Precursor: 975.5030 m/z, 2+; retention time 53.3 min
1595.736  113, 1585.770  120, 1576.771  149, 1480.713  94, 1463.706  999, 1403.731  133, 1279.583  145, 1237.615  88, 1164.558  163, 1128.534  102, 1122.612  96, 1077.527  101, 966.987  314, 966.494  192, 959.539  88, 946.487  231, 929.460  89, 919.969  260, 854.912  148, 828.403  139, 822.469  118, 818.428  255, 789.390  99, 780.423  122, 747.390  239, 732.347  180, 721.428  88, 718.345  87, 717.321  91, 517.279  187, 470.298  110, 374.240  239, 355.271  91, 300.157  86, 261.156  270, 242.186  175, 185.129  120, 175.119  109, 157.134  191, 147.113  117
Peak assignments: 147.113 y1+, 242.186 b2+, 261.156 y2+, 355.271 b3+, 374.240 y3+, 470.298 b4+, 721.428 y6+, 732.347 b12++, 822.469 y7+, 828.403 b7+, 854.912 y14++, 959.539 y8+, 966.494 precursor-H2O++, 966.987 precursor-NH3++, 1122.612 y9+, 1128.534 b9+, 1237.615 y10+, 1480.713 y12+, 1576.771 b13+, 1595.736 y13+
Leading candidate: LKIDNEDYHTSFILNK
Confidence: confident
Other candidates: -
Mods: none; Molecular formula: C88H136N22O28; Calculated mass: 1948.9894 Da; Error: +1.0 ppm; Bonds covered: 12 of 15; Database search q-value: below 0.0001; Measured neutral mass: 1948.991 Da; Residues whose order the peaks leave open: L1-K2, N5-E6, S11-F12

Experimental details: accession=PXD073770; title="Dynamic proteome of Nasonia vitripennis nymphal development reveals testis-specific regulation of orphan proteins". The analysed material came from Nasonia vitripennis. The sample was digested using trypsin. The mass spectrometer used for acquisition was Q Exactive HF.